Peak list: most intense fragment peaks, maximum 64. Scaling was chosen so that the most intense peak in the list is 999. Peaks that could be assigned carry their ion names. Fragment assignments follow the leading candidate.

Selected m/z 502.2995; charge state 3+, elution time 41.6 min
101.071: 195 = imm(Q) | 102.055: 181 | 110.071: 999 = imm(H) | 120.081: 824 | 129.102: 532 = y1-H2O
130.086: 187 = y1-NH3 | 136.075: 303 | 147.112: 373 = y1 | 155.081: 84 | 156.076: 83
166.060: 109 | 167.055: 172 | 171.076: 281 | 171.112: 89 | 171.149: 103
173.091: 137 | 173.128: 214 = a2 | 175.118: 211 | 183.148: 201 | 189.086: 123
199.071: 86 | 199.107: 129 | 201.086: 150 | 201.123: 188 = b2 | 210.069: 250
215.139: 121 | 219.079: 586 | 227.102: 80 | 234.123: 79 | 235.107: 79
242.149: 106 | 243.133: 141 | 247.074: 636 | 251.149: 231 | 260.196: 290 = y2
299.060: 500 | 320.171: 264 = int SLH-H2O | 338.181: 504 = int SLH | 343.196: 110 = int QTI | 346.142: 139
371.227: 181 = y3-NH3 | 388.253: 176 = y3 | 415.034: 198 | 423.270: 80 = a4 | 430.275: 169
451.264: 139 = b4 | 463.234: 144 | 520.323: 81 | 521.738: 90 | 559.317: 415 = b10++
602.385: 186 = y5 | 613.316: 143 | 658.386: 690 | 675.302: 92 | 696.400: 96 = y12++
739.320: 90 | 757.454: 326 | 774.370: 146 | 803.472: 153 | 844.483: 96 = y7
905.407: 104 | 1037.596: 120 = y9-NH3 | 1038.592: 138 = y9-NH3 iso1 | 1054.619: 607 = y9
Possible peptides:
#1 ISLHPINQTIQLK (prob. 98%)
Modified residues: none | Elemental formula: C68H117N19O19 | Theoretical neutral mass: 1503.8773 Da | Error: -0.4 ppm | Share of listed intensity explained: 41% | Bond coverage: 8 of 12 | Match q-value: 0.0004 | Order taken from the database: L3-H4, P5-I6, N7-Q8, T9-I10

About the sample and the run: In terms of species, the sample is from Actinia fragacea. Conditions of this sample: extract: SDT buffer protein extract, trypsin digest. Peptides were generated by digestion with trypsin. Instrument: Q Exactive HF; fragmentation: HCD.